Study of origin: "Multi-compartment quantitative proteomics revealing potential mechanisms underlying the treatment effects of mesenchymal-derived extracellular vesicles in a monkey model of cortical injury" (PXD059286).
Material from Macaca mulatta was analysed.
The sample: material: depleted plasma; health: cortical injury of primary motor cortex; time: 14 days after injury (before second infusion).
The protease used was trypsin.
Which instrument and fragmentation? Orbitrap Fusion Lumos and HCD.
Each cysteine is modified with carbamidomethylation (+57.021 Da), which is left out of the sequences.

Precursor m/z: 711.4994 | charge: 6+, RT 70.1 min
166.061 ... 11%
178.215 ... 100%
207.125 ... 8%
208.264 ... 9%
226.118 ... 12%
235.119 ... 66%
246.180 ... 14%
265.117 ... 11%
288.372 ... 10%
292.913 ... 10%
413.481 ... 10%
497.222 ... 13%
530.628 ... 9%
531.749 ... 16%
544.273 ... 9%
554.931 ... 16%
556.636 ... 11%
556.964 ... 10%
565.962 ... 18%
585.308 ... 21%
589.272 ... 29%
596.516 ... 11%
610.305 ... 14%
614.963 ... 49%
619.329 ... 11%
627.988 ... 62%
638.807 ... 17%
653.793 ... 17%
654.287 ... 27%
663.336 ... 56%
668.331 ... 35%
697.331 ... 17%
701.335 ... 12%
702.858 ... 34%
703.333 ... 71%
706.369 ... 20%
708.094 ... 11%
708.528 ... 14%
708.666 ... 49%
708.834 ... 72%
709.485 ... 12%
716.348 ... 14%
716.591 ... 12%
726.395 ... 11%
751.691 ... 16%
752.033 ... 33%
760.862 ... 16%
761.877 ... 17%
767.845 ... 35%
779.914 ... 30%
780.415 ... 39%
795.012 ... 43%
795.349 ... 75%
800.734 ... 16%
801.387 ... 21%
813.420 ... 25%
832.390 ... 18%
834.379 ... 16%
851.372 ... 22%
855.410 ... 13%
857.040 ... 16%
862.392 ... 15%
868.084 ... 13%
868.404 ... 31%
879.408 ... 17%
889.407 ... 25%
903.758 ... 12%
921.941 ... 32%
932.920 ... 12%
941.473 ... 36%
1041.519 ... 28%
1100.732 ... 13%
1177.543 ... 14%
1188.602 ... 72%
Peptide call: YRYAYLLRPSQFHGEPCNFSDKEVEDCVTNRPCR
Est. probability: 90%
PTMs: only the fixed ones
Protein match: Complement component C8 beta chain (C8B, A0A1D5RJJ1)
Taxon: Macaca mulatta
Neutral mass: 4262.953 Da
Order taken from the database: Y1-Q11, G14-E15, P16-N18, C27-R34
Explained peaks:
795.349 y19(3+) M+1
708.834 precursor-NH3(6+) M+1
703.333 y11(2+)
627.988 b15(3+)
708.666 precursor-NH3(6+)
795.012 y19(3+)
780.415 b12(2+) M+1
941.473 b15(2+)
767.845 y12(2+)
779.914 b12(2+)
589.272 y9(2+)
889.407 y14(2+)
706.369 b11(2+)
565.962 b13(3+)
653.793 y10(2+)
531.749 y8(2+)
554.931 y13(3+)
800.734 b19(3+)
751.691 b18(3+)
857.040 y21(3+)
1177.543 y9
868.084 b21(3+)
932.920 y15(2+)